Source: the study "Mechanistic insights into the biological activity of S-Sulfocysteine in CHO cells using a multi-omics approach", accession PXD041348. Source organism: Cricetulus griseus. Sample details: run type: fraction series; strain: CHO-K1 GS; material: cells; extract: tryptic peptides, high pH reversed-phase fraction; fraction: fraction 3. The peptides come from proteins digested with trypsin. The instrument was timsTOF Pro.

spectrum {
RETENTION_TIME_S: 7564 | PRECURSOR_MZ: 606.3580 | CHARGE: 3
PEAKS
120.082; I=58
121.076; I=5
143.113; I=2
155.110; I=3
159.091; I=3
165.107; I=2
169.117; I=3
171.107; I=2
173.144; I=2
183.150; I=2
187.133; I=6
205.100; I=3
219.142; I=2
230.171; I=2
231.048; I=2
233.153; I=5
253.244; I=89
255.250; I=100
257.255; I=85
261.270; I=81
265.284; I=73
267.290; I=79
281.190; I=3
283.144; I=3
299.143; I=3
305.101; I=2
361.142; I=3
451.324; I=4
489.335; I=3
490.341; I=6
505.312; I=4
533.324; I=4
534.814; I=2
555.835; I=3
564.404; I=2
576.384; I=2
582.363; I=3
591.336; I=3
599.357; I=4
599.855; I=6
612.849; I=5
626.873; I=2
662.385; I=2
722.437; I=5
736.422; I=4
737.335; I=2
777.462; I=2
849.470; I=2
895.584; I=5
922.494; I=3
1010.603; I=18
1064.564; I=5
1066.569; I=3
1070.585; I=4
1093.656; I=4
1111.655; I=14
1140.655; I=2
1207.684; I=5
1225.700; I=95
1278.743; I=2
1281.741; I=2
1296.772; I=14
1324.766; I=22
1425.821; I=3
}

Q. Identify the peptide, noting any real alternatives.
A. [+304.2071]-K[+304.2071]GTDTNVFITI - confident

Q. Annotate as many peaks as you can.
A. [(120.082, "Imm-F"), (233.153, "y(2)"), (736.422, "b(8)^2+"), (895.584, "b(3)"), (922.494, "y(8)"), (1010.603, "b(4)"), (1093.656, "b(5)-H2O"), (1111.655, "b(5)"), (1207.684, "b(6)-H2O"), (1225.700, "b(6)"), (1296.772, "a(7)"), (1324.766, "b(7)")]

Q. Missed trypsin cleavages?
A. n = 1; after K1.

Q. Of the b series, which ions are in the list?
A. b3, b4, b5, b6, b7 and b8.

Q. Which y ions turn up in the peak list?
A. y2 and y8.